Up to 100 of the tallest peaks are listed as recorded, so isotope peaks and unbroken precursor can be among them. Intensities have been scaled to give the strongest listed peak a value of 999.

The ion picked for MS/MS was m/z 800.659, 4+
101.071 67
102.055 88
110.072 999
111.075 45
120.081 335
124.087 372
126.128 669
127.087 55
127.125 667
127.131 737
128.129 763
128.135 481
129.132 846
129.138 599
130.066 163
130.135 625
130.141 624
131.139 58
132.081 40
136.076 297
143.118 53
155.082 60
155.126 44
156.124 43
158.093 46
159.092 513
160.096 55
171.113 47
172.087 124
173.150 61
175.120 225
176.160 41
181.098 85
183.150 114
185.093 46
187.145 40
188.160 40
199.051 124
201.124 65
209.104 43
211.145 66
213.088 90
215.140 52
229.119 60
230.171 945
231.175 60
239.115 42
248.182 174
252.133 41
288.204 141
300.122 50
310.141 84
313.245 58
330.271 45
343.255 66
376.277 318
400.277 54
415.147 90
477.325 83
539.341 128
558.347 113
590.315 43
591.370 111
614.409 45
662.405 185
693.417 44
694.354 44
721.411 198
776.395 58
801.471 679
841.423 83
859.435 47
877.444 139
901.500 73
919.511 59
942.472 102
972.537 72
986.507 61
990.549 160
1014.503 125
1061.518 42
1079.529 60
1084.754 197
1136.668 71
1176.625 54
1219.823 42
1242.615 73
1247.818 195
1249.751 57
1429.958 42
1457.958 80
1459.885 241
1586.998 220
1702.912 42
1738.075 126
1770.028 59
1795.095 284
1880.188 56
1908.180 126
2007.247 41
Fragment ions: {"102.06": "Imm-E", "120.08": "Imm-F", "126.13": "reporter ion", "127.13": "reporter ion", "127.13": "reporter ion", "128.13": "reporter ion", "128.14": "reporter ion", "129.13": "reporter ion", "129.14": "reporter ion", "130.14": "reporter ion", "130.14": "reporter ion", "131.14": "reporter ion", "136.08": "Imm-Y", "159.09": "Imm-W", "160.10": "Imm-W M+1", "230.17": "cleaved tag", "231.18": "cleaved tag M+1", "300.12": "internal SPD", "343.26": "b1", "376.28": "y1", "415.15": "internal PDSD", "477.33": "y2", "558.35": "b3", "591.37": "y3", "662.41": "y4", "693.42": "a4", "721.41": "b4", "901.50": "b6-H2O", "919.51": "b6", "972.54": "b7-H2O", "990.55": "b7", "1176.63": "b8"}
Candidate: [TMT6plex]-ITNYPTAWVEGSSPDSDLEFVANTK[TMT6plex] [probable]
Elemental formula: C138[13C]8H221N31[15N]2O47 | Calculated mass: 3198.6127 Da | Intensity explained: 57% | Bond coverage: 10 of 24 | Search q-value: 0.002 | From protein: Centriole and centriolar satellite protein OFD1 (OFD1, O75665) | Location: 608-632 | Taxon: Homo sapiens | Precursor neutral mass: 3198.607 Da

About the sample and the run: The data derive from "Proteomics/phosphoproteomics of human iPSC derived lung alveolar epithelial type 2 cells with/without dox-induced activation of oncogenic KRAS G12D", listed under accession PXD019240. This sample is of Homo sapiens origin. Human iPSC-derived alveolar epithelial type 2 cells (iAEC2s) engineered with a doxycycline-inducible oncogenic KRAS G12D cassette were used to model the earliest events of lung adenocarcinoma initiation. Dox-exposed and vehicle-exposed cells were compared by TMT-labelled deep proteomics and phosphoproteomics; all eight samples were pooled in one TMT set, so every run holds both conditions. Tryptic digestion, TMT 10-plex labelling of eight samples, pooling, basic reversed-phase HPLC into 12 fractions; each fraction analysed directly for proteome and after phosphopeptide enrichment; HCD on Q Exactive HF-X; MaxQuant/Andromeda peak lists. Recorded for this sample: strain: iPSC line with NKX2-1 GFP and SFTPC tdTomato reporters; material: iPSC-derived alveolar epithelial type 2 cells; genotype: doxycycline-inducible KRAS G12D in AAVS1; extract: whole proteome; tmt mix: doxycycline vs vehicle. Protein cleavage by trypsin. Spectra were acquired on Q Exactive HF-X. The peak lists were processed by MaxQuant, which moves fragments of known charge to their 1+ m/z.